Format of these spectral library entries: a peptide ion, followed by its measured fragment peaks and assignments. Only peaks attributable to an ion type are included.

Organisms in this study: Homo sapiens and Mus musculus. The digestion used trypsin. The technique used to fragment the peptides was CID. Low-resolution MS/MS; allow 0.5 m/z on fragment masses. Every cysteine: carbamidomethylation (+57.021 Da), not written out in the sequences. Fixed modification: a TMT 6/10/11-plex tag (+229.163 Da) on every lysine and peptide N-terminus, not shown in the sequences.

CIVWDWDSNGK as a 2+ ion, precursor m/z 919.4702
475.31	13	a2+
503.18	19	b2+
602.25	45	b3+
634.31	53	y4+
749.35	6	y5+
788.40	12	b4+
875.31	8	a5+
903.44	100	b5+
904.60	21	b5+ M+1
910.75	40	precursor-H2O++
935.37	51	y6+
1050.35	18	y7+
1204.48	58	b7+
1205.59	12	b7+ M+1
1236.37	46	y8+
1237.51	13	y8+ M+1
1317.48	6	y9-H2O+
Estimated probability: 99%

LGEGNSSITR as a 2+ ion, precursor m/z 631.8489
259.18	9	y2-NH3+
315.34	12	a1+
343.23	23	b1+
400.34	8	b2+
476.42	4	y4+
529.16	46	b3+
545.21	4	y5-H2O+
622.97	100	precursor-H2O++
700.37	16	b5+
734.24	42	y7+
735.09	11	y7+ M+1
787.43	14	b6+
863.34	6	y8+
920.45	58	y9+
921.63	17	y9+ M+1
987.52	26	b8+
1070.46	4	b9-H2O+
1088.53	20	b9+
1089.43	10	b9+ M+1
Estimated probability: 99%